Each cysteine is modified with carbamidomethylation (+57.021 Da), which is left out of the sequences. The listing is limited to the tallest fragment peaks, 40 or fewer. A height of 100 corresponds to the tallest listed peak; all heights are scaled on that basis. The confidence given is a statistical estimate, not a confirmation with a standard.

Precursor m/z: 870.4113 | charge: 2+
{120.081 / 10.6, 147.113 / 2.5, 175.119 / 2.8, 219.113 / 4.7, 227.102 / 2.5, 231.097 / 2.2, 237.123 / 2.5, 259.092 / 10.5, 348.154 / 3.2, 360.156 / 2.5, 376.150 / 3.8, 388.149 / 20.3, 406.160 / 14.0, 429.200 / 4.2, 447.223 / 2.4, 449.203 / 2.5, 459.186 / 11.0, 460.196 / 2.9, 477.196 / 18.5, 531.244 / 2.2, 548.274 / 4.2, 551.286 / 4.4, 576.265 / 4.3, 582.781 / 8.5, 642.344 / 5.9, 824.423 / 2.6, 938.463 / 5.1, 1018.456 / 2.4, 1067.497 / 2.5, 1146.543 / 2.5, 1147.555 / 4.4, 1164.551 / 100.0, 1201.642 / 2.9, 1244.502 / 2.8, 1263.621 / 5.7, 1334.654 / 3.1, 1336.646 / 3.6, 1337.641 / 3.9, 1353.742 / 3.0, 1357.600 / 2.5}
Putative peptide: EEFAVPENSSVQ[Deamidated]QFK (0.60); alternatively EEFAVPENSSVQQ[Deamidated]FK (0.40)
Too few site-determining ions to place the modification firmly.
Measured neutral mass: 1738.808 Da
Peaks accounted for (first sequence): y1 (147.113), y4 (551.286), y8 (938.463), y9 (1067.497), y10 (1164.551), y10++ (582.781), y11 (1263.621), y12 (1334.654), b2 (259.092), b3 (406.160), b4 (477.196), b5 (576.265), y10-H2O (1146.543), b3-H2O (388.149), b4-H2O (459.186), a2 (231.097), a4 (449.203), a5 (548.274), internal-FA (219.113), internal-PE (227.102), internal-EFA (348.154), internal-EFAV (447.223), immonium F (120.081)

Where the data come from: Taxon: Homo sapiens. Sample conditions: run type: fraction series; strain: HEK293; material: cells; fraction: 05. The enzyme used for digestion was trypsin. Spectra were acquired by HCD fragmentation.